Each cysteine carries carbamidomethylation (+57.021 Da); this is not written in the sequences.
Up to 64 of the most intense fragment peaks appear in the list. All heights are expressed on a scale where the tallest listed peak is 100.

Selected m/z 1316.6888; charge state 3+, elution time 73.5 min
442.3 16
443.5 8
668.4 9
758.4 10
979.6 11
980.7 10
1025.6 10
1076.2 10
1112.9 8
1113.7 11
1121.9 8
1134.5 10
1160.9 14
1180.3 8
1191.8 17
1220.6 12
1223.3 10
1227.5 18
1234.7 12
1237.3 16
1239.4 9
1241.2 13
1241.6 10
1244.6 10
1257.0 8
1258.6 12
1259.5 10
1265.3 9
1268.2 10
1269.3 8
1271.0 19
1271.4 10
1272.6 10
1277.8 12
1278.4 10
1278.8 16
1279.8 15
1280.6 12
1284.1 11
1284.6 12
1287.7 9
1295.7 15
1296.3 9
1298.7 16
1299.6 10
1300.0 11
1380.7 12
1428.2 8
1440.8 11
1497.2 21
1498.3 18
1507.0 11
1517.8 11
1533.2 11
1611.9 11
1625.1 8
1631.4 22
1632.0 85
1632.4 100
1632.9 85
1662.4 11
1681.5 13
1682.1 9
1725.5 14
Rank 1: LLSGESVPTALQQPEPVIHNIIFWSN[Deamidated]GFTVDDGPLR (confidence 0.80)
Ion assignments:
| m/z | ion |
|---|---|
| 442.3 | y(4) |
| 1112.9 | b(21)^2 |
| 1191.8 | y(11) |
| 1241.6 | y(34)^3 |
| 1278.8 | y(12) |
| 1279.8 | y(12) isotope |
| 1440.8 | y(25)^2 |
| 1533.2 | y(27)^2 |
| 1611.9 | y(14) |
| 1632.0 | y(29)^2 |
| 1681.5 | y(30)^2 |

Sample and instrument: The sample material stems from Arabidopsis thaliana. Sample conditions: strain: Col-0; material: seedlings; time: 12 days growth; extract: Strep-Tactin affinity purification of TST-AGO1 complexes. Protein digestion was performed with trypsin. MS instrument: Orbitrap Fusion | fragmentation: CID. The fragment scans are low resolution (about ±0.5 m/z).